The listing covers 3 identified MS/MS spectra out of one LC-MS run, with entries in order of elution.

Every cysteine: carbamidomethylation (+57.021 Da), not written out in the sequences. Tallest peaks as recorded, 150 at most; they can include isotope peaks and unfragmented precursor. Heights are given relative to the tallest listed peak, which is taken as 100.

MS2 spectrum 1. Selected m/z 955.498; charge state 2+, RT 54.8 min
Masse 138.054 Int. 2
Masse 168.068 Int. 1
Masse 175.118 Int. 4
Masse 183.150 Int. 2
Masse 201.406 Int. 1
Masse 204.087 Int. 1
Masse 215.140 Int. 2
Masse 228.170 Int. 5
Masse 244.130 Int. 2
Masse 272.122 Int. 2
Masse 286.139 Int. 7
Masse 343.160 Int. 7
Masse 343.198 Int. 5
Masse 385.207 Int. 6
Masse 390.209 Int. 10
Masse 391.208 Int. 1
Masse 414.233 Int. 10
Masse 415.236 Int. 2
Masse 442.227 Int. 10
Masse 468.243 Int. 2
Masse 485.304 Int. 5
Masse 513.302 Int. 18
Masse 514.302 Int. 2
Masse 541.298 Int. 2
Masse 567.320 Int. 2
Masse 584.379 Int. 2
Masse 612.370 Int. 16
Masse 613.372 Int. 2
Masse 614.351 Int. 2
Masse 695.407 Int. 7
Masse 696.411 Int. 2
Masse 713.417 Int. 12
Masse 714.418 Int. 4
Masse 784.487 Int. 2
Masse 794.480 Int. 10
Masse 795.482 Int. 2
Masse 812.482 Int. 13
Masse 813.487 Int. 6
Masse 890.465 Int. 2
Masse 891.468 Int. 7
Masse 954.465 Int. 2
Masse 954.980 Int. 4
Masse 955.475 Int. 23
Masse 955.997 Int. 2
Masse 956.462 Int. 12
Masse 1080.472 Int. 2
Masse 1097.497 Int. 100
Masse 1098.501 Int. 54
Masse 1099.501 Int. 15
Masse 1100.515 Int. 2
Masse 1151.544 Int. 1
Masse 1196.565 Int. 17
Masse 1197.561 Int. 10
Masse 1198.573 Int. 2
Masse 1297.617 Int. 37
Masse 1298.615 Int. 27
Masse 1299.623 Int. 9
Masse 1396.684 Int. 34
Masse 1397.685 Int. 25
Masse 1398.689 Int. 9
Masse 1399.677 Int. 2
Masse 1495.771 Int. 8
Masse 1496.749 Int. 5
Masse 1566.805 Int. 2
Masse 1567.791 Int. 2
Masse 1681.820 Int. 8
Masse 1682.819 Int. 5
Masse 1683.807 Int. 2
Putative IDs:
1. VKDAVVTVPAYFNDSQR picked at isotope +1 (confidence 99%)
PTMs: none; Elemental formula: C85H133N23O27
Explained peaks: 175.118 (y1), 228.170 (b2), 244.130 (KD internal), 286.139 (DAV internal), 343.198 (b3), 385.207 (DAVV internal), 390.209 (y3), 414.233 (b4), 415.236 (b4 M+1), 485.304 (a5), 513.302 (b5), 514.302 (b5 M+1), 584.379 (a6), 612.370 (b6), 613.372 (b6 M+1), 695.407 (b7-H2O), 696.411 (b7-H2O M+1), 713.417 (b7), 714.418 (b7 M+1), 784.487 (a8), 794.480 (b8-H2O), 795.482 (b8-H2O M+1), 812.482 (b8), 813.487 (b8 M+1), 1080.472 (y9-NH3), 1097.497 (y9), 1098.501 (y9 M+1), 1099.501 (y9 M+2), 1196.565 (y10), 1197.561 (y10 M+1), 1198.573 (y10 M+2), 1297.617 (y11), 1298.615 (y11 M+1), 1299.623 (y11 M+2), 1396.684 (y12), 1397.685 (y12 M+1), 1398.689 (y12 M+2), 1681.820 (y15), 1682.819 (y15 M+1)

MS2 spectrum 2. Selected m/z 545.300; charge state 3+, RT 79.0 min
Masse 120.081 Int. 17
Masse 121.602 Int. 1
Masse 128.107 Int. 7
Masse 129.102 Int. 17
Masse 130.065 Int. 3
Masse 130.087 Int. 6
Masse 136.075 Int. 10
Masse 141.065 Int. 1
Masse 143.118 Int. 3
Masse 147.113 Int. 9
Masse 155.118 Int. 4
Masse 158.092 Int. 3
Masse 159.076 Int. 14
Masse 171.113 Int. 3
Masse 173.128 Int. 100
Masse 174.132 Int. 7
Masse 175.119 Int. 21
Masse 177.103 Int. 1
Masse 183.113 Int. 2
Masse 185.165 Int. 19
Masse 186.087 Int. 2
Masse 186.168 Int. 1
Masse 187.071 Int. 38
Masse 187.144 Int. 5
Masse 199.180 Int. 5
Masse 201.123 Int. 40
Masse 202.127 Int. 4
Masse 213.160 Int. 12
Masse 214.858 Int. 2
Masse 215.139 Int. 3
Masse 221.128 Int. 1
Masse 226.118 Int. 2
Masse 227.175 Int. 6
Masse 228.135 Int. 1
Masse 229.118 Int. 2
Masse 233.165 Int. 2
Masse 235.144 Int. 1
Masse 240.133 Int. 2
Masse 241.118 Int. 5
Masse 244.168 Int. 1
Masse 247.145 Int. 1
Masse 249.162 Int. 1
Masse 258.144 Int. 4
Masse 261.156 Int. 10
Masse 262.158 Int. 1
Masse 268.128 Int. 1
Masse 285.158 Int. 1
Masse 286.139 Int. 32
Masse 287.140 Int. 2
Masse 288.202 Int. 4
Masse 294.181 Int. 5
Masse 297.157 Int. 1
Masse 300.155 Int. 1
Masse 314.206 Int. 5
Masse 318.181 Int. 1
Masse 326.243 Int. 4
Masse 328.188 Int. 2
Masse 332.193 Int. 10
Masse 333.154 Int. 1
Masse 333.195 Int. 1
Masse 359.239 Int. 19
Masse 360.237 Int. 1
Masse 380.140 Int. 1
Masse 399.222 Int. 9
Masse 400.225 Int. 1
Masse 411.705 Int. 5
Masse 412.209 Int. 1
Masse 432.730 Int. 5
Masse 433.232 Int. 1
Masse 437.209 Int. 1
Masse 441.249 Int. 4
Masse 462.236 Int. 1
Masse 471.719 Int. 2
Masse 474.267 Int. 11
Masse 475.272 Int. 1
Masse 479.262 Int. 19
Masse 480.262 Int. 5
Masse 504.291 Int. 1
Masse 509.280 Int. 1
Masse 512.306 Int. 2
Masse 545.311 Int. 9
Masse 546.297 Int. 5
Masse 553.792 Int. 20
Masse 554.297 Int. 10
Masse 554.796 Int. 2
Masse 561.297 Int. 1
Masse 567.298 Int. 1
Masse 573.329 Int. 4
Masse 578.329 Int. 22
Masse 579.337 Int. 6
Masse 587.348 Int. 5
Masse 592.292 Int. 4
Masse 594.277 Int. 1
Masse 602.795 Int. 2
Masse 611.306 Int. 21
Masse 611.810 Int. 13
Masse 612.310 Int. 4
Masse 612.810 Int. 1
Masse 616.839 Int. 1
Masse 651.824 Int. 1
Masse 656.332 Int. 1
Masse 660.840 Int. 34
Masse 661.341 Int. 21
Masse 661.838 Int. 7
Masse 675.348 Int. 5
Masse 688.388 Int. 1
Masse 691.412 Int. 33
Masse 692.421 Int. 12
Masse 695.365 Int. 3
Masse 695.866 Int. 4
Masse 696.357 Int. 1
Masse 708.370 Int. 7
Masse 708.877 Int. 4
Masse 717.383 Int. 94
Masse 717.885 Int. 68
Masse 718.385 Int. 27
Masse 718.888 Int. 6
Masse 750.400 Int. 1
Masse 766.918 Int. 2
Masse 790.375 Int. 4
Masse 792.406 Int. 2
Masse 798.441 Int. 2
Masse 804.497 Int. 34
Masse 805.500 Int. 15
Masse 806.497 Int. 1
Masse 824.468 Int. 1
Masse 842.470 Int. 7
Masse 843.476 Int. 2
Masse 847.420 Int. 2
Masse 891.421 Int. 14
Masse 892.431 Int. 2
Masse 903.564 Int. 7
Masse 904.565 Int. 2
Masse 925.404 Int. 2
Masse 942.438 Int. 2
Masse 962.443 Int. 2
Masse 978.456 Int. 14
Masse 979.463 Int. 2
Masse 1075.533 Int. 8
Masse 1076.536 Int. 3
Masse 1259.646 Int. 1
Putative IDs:
1. TVIVDLEPGTIDAIR plus a sodium ion in place of a proton (+21.982 Da), site not determined (confidence 90%)
Explained peaks: 141.065 (GT-H2O internal), 158.092 (y1-NH3), 159.076 (GT internal), 173.128 (a2), 174.132 (a2 M+1), 175.119 (y1), 183.113 (b2-H2O), 185.165 (VI-CO internal), 186.168 (VI-CO internal M+1), 187.071 (DA internal), 187.144 (TI-CO internal), 201.123 (b2), 202.127 (b2 M+1), 213.160 (VI internal), 215.139 (TI internal), 229.118 (DL internal), 288.202 (y2), 294.181 (y5 2+), 300.155 (IDA internal), 314.206 (b3), 328.188 (IVD internal), 359.239 (y3), 380.140 (DLE(na) internal), 474.267 (y4), 475.272 (y4 M+1), 553.792 (y10 2+), 554.297 (y10 2+ M+1), 554.796 (y10 2+ M+2), 587.348 (y5), 602.795 (y11-NH3 2+), 611.306 (y11 2+), 611.810 (y11 2+ M+1), 612.310 (y11 2+ M+2), 612.810 (y11 2+ M+3), 660.840 (y12 2+), 661.341 (y12 2+ M+1), 661.838 (y12 2+ M+2), 708.370 (y13-H2O 2+), 708.877 (y13-H2O 2+ M+1), 717.383 (y13 2+), 717.885 (y13 2+ M+1), 718.385 (y13 2+ M+2), 718.888 (y13 2+ M+3), 766.918 (y14 2+), 792.406 (b7), 824.468 (y8-H2O), 842.470 (y8), 843.476 (y8 M+1)

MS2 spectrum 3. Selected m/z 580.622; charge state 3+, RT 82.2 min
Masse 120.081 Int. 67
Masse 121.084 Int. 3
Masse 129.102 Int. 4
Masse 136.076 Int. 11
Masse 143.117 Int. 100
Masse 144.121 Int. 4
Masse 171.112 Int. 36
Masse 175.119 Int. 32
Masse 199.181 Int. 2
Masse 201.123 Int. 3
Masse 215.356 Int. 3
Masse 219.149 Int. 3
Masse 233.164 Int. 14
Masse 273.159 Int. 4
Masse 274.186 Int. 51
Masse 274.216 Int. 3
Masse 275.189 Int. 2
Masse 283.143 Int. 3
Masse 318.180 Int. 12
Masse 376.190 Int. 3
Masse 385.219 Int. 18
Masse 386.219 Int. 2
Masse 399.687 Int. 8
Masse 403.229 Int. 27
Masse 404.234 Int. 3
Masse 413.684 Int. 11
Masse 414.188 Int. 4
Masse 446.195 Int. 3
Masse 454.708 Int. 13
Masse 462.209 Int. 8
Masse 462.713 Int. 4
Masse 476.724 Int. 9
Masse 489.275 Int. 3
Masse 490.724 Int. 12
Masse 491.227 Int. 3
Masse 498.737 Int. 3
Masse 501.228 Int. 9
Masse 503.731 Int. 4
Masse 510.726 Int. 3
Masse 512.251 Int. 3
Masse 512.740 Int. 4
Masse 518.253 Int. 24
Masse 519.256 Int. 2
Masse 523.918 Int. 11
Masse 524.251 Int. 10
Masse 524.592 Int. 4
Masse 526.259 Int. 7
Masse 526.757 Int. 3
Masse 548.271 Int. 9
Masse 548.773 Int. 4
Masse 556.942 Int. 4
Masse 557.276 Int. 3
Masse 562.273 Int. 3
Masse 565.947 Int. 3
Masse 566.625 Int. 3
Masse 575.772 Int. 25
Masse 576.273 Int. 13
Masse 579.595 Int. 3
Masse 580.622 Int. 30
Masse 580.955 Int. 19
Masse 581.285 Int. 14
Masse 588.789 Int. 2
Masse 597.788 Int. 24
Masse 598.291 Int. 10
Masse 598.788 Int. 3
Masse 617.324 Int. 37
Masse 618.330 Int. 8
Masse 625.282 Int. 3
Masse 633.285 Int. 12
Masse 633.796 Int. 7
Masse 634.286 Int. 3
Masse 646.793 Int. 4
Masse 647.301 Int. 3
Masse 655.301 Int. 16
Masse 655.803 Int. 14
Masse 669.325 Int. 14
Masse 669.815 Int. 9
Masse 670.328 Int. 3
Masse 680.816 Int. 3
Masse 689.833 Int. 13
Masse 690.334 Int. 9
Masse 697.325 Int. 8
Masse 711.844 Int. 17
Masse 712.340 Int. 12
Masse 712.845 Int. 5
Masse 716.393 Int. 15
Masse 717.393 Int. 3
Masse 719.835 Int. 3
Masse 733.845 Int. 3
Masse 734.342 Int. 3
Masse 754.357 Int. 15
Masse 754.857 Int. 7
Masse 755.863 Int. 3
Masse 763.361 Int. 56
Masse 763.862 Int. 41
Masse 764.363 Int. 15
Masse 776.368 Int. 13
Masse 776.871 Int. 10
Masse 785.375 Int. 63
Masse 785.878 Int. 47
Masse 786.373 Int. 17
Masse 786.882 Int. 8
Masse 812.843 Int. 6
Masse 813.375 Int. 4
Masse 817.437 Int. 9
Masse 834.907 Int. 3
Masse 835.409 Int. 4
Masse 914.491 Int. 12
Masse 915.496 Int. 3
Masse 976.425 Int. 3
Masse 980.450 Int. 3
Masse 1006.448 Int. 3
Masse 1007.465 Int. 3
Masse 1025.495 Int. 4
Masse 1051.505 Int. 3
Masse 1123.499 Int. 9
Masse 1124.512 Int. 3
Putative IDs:
1. AVFIDLEPTVVDEVR, carrying a calcium ion in place of two protons (+37.947 Da) at an undetermined site (confidence 90%)
Explained peaks: 120.081 (Imm-F), 121.084 (Imm-F M+1), 143.117 (a2), 144.121 (a2 M+1), 171.112 (b2), 175.119 (y1), 201.123 (TV internal), 274.186 (y2), 275.189 (y2 M+1), 318.180 (b3), 385.219 (y3-H2O), 386.219 (y3-H2O M+1), 403.229 (y3), 404.234 (y3 M+1), 501.228 (y4-NH3), 518.253 (y4), 519.256 (y4 M+1), 523.918 (y13 3+), 524.251 (y13 3+ M+1), 556.942 (y14 3+), 557.276 (y14 3+ M+1), 580.622 (precursor 3+), 580.955 (precursor 3+ M+1), 581.285 (precursor 3+ M+2), 588.789 (y10-H2O 2+), 597.788 (y10 2+), 598.291 (y10 2+ M+1), 598.788 (y10 2+ M+2), 617.324 (y5), 618.330 (y5 M+1), 646.793 (y11-NH3 2+), 655.301 (y11 2+), 655.803 (y11 2+ M+1), 711.844 (y12 2+), 712.340 (y12 2+ M+1), 712.845 (y12 2+ M+2), 716.393 (y6), 717.393 (y6 M+1), 776.368 (y13-H2O 2+), 776.871 (y13-H2O 2+ M+1), 785.375 (y13 2+), 785.878 (y13 2+ M+1), 786.373 (y13 2+ M+2), 817.437 (y7), 834.907 (y14 2+), 835.409 (y14 2+ M+1), 914.491 (y8), 915.496 (y8 M+1), 1006.448 (b9-H2O)

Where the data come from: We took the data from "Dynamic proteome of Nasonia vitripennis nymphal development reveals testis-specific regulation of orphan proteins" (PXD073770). Organism(s): Nasonia vitripennis. The peptides result from digestion with trypsin. Spectra from Q Exactive HF.